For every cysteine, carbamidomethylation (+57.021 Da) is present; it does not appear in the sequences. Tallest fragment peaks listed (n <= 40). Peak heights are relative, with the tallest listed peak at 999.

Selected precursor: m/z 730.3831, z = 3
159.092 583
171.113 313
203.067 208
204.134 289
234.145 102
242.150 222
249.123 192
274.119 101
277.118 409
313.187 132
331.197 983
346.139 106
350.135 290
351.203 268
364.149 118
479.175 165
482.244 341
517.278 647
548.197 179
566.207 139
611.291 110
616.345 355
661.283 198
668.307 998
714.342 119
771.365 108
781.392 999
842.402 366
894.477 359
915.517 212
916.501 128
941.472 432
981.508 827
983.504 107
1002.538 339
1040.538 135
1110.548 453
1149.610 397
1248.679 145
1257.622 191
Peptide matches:
1) AVAAQSGEQVVFSWIVWPSK (confidence 0.99)
Mods: none; Molecular formula: C103H153N25O28; Theoretical neutral mass: 2188.1317 Da; Bonds covered: 13 of 19; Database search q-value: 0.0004; Residues the ladder does not order: A1-V2, Q5-E8, W14-I15, S19-K20
Fragment ions: 234.145 y2, 331.197 y3, 517.278 y4, 616.345 y5, 915.517 y7, 1002.538 y8, 1149.610 y9, 1248.679 y10, 171.113 b2, 242.150 b3, 313.187 b4, 714.342 b8, 842.402 b9, 941.472 b10, 1040.538 b11, 1257.622 b13-NH3, 274.119 int. SW, 159.092 imm. W

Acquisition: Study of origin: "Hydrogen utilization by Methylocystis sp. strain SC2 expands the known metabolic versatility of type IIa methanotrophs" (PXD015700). Species: Methylocystis hydrogenophila. Sample conditions: strain: SC2; material: cells. Proteolysis was carried out with trypsin. Which instrument? Q Exactive.